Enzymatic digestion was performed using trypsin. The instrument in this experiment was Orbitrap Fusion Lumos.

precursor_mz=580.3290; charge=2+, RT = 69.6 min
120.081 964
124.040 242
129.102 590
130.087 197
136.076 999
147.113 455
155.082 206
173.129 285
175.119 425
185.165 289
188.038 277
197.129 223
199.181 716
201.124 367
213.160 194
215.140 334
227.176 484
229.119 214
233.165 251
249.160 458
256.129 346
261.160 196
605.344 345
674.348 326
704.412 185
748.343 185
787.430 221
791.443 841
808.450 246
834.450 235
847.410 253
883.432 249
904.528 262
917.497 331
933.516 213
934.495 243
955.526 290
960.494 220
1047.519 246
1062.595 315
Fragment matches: [(120.08, "Imm-F"), (155.08, "b2"), (175.12, "y1"), (256.13, "b3"), (605.34, "y5"), (704.41, "y6"), (791.44, "y7"), (904.53, "y8"), (1062.60, "y10")]
First choice: PGTISVSFVPR
Conf.: secure
Modifications: none; Calculated mass: 1158.6397 Da; Intensity explained: 28%; Backbone bonds with an ion: 7 of 10; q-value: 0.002; Neutral mass: 1158.643 Da; Residues the ladder does not order: S7-P10